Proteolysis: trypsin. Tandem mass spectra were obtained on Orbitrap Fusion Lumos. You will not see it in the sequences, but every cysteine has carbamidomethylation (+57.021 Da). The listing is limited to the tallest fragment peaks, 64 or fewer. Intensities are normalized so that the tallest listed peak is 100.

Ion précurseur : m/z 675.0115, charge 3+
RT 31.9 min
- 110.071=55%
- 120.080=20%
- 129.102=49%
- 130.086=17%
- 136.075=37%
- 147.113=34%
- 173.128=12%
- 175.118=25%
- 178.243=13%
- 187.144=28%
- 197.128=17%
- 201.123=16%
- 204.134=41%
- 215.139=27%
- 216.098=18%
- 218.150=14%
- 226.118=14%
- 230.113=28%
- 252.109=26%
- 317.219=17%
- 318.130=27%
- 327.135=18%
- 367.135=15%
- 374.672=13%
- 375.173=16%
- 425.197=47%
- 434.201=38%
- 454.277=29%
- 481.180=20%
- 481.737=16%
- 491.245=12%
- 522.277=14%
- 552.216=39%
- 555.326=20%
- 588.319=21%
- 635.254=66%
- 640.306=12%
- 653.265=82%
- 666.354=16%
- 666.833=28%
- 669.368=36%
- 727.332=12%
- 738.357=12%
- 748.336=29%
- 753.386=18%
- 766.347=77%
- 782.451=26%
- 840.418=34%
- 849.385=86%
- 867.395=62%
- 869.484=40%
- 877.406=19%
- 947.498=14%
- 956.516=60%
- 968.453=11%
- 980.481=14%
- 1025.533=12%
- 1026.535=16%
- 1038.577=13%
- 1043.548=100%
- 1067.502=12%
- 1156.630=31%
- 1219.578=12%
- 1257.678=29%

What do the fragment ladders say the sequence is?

Precursor (3+) at m/z 675.0115: neutral mass 2022.013 Da.

For the y series, read from the C-terminus and start from water plus a proton (19.018):
y1 147.113: +128.095 = K
y2 204.134: +57.021 = G
y3 317.219: +113.085 = L/I
y4 454.277: +137.058 = H
y5 555.326: +101.049 = T
y6 669.368: +114.042 = N
y7 782.451: +113.083 = L/I
y8 869.484: +87.033 = S
y9 956.516: +87.032 = S
y10 1043.548: +87.032 = S
y11 1156.630: +113.082 = L/I
y12 1257.678: +101.048 = T
From the final y ion to the whole peptide (MH+): 765.34 = a stretch of undetermined residues

With a proton (1.007) as the starting point, the b ladder from the N-terminus reads:
b2 252.109: +251.102 = possibly H + N (order not shown)
b3 367.135: +115.026 = D
b4 481.180: +114.045 = N
b5 552.216: +71.036 = A
b6 653.265: +101.049 = T
b7 766.347: +113.082 = L/I
b8 867.395: +101.048 = T
b9 980.481: +113.086 = L/I
b10 1067.502: +87.021 = S

Combined: [251.102 Da]DNATLTLSSSLNTHLGK. These steps give only the mass of each gap. L = Leu or Ile.

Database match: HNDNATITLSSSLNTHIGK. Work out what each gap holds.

The gap of 251.102 is HN, calculated 251.102.
Whole peptide: calculated 2022.013 Da, measured 2022.013.

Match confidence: high, 99%
Peak annotations:
  110.071 imm. H
  129.102 y1-H2O
  130.086 y1-NH3
  147.113 y1
  173.128 int. LS-CO
  187.144 int. TI-CO
  197.128 int. TI-H2O
  201.123 int. LS
  204.134 y2
  215.139 int. TI
  216.098 int. NT
  252.109 b2
  317.219 y3
  318.130 b6-H2O++
  327.135 b6++
  367.135 b3
  374.672 b7-H2O++
  425.197 b8-H2O++
  434.201 b8++
  454.277 y4
  481.180 b4
  481.737 b9-H2O++
  522.277 y10++
  552.216 b5
  555.326 y5
  635.254 b6-H2O
  653.265 b6
  669.368 y6
  738.357 a7
  748.336 b7-H2O
  766.347 b7
  782.451 y7
  849.385 b8-H2O
  867.395 b8
  869.484 y8
  956.516 y9
  980.481 b9
  1025.533 y10-H2O
  1043.548 y10
  1067.502 b10
  1156.630 y11
  1257.678 y12